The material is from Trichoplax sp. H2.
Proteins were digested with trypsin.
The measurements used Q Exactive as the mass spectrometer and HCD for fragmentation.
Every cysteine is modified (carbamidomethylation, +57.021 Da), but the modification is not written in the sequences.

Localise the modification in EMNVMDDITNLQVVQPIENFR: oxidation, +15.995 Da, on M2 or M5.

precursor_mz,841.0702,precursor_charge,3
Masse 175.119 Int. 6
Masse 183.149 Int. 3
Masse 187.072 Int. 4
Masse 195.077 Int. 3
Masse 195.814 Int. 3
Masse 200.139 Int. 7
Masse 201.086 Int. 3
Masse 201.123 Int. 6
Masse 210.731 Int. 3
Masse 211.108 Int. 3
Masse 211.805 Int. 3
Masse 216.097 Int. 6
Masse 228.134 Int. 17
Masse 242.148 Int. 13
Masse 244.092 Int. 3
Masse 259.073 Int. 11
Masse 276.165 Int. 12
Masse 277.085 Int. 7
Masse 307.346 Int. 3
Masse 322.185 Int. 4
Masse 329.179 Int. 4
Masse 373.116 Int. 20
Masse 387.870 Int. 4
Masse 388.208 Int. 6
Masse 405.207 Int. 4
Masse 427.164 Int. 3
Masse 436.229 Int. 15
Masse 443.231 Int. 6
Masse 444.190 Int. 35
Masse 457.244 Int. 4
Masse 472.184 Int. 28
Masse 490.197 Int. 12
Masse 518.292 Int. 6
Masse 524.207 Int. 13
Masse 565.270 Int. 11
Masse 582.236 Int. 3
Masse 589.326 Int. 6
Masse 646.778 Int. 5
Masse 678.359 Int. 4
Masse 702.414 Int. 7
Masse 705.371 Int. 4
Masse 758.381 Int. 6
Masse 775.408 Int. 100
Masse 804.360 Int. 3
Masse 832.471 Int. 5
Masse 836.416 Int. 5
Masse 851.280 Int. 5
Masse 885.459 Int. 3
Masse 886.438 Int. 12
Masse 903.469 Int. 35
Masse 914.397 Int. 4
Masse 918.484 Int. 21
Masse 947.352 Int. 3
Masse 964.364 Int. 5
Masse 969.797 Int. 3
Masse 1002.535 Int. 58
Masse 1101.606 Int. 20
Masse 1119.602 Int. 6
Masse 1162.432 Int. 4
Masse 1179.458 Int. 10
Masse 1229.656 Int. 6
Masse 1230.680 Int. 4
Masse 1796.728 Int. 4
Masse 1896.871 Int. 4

Agreement with b2 at 277.085 and b4 at 490.197 is found for M2 but not for M5. Answer: M2 (EM[Oxidation]NVMDDITNLQVVQPIENFR).

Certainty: almost certain, 99%
Fragment matches: y1 (175.119), y2 (322.185), y3 (436.229), y4 (565.270), y5 (678.359), y6 (775.408), y6^2 (388.208), y7 (903.469), y8 (1002.535), y9 (1101.606), y10 (1229.656), b2 (277.085), b4 (490.197), b7 (851.280), b8 (964.364), b10 (1179.458), y6-NH3 (758.381), y7-H2O (885.459), y7-NH3 (886.438), y7-H2O^2 (443.231), b2-H2O (259.073), b3-H2O (373.116), b4-H2O (472.184), b8-NH3 (947.352), b10-NH3 (1162.432), int. NL-CO (200.139), int. TN (216.097), int. NL (228.134), int. LQ (242.148), int. EN (244.092), int. ITN (329.179)
Likely also present: GIKNPQGEDVFESSLSELALETR [z=3] - y2 (276.165), y3 (405.207), y4 (518.292), y5 (589.326), y6 (702.414), y8 (918.484)